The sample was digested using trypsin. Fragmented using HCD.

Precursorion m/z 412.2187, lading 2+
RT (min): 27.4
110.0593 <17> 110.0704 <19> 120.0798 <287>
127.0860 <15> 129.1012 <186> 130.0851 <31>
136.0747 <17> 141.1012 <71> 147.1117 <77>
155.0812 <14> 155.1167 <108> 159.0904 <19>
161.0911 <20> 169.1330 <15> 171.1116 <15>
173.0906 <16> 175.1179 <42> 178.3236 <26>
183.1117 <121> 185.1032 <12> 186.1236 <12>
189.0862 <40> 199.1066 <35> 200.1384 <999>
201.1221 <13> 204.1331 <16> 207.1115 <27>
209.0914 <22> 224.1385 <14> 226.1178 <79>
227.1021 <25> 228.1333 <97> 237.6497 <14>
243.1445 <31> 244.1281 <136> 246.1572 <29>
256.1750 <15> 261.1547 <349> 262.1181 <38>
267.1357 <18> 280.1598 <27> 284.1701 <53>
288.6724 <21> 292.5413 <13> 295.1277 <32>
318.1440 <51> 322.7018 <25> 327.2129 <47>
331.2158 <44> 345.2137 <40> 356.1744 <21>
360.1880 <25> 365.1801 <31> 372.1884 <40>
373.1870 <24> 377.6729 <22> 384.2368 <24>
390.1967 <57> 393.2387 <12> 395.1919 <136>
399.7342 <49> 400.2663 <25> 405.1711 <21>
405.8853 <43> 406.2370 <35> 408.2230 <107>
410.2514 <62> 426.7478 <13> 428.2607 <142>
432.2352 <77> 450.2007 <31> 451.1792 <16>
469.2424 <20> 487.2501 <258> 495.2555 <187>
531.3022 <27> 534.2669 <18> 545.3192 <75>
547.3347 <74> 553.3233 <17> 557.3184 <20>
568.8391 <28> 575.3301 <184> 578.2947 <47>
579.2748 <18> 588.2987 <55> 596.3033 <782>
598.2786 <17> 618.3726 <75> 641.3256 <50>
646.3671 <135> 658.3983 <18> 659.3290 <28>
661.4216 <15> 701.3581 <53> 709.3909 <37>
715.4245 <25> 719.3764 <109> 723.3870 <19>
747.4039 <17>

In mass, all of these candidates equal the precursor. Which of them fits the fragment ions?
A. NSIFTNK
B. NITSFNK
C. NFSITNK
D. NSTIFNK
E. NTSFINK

NITSFNK (B). b and y ions that find a matching peak: 3 for A, 7 for B, 4 for C, 4 for D and 4 for E.

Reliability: 99%
Assignments: 120.0798 (Imm-F) | 129.1012 (y(1)-H2O) | 130.0851 (y(1)-NH3) | 147.1117 (y(1)) | 161.0911 (int. TS-CO) | 189.0862 (int. TS) | 200.1384 (a(2)) | 228.1333 (b(2)) | 243.1445 (y(2)-H2O) | 244.1281 (y(2)-NH3) | 261.1547 (y(2)) | 262.1181 (int. FN) | 408.2230 (y(3)) | 450.2007 (int. TSFN) | 495.2555 (y(4)) | 578.2947 (y(5)-H2O) | 579.2748 (y(5)-NH3) | 596.3033 (y(5)) | 709.3909 (y(6))